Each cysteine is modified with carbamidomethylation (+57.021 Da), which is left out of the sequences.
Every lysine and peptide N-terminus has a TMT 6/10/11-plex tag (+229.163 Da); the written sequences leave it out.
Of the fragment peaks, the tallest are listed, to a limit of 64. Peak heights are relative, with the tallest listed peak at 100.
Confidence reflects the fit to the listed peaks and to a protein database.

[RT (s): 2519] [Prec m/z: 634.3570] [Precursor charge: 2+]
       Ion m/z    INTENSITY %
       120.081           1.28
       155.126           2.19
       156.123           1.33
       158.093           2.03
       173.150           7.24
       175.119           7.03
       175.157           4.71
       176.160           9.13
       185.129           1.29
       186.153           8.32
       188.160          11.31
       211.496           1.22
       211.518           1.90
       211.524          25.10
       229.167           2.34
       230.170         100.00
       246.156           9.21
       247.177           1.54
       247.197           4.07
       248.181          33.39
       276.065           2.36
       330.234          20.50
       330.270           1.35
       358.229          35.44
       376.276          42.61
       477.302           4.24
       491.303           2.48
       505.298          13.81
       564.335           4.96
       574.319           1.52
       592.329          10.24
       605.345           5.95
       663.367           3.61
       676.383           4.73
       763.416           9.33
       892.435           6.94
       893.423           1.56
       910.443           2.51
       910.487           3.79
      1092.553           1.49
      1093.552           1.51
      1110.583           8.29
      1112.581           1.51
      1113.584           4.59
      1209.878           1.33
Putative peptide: QFSANDK
Chance of being right: 99%
Runners-up: none
Modified residues: only the fixed ones | Elemental formula: C50[13C]8H92N12[15N]2O17 | Share of listed intensity explained: 63% | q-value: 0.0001
Interpreted peaks: 230.170 intact tag; 376.276 y1; 358.229 b1; 330.234 a1; 505.298 b2; 592.329 b3; 763.416 y5; 892.435 b6; 605.345 y3; 564.335 a3; 676.383 y4; 477.302 a2; 910.487 y6; 663.367 b4; 491.303 y2; 574.319 b3-H2O; 120.081 Imm-F

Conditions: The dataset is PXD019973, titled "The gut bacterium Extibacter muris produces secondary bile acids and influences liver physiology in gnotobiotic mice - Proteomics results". Taxonomy: Mus musculus. Sample details: material: liver. The digesting enzyme was trypsin. MS used: Q Exactive HF.